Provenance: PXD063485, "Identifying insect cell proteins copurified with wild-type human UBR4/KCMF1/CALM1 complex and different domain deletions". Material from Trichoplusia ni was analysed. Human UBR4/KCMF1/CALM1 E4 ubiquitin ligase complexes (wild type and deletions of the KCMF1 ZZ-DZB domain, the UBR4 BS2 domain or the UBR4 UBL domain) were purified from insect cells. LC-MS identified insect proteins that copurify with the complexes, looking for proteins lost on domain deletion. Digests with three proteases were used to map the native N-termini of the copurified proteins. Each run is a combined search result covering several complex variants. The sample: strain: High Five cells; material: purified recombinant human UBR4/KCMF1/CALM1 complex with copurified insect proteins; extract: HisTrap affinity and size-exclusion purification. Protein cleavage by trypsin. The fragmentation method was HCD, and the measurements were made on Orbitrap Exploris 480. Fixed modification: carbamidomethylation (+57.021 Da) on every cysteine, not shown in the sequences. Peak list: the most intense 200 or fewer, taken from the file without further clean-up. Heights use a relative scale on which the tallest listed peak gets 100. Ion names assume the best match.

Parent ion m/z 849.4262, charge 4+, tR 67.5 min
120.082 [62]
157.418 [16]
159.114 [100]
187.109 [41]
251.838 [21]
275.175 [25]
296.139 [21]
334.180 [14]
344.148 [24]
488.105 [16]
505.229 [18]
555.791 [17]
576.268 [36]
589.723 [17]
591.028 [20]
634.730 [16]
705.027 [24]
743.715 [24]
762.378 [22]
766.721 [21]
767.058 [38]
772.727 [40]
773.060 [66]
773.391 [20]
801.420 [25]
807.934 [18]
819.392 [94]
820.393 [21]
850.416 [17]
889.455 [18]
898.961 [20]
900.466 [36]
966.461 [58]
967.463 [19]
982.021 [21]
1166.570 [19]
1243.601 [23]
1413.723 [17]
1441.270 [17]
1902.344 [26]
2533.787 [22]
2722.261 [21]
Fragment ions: 120.08 immonium F | 159.11 a2 | 187.11 b2 | 275.18 y2 | 296.14 internal TGH | 334.18 b3 | 344.15 internal VED | 505.23 y4 | 555.79 b11-18(2+) | 576.27 y5 | 743.72 b20(3+) | 762.38 y7 | 772.73 b21(3+) | 773.06 b21(3+)+i | 773.39 b21(3+)+2i | 819.39 y8 | 820.39 y8+i | 889.46 y16-18(2+) | 900.47 b9 | 966.46 y9 | 967.46 y9+i | 982.02 b18(2+) | 1166.57 y11 | 1243.60 b12 | 1413.72 b14
Rank 1: SVFTGHTAVVEDVAWHLLHESLFGSVADDQK
Estimated confidence: 0.90
Chemical formula: C153H228N40O48
Theoretical neutral mass: 3393.6630 Da
Error: +3.7 ppm
Intensity explained: 71%
Cleavages seen: 14 of 30
Protein's organism: Trichoplusia ni
Precursor neutral mass: 3393.676 Da
Order not shown by the fragments: S1-V2, T4-V9, V10-D12, V13-A14, W15-L18, H19-E20, S25-V26, Q30-K31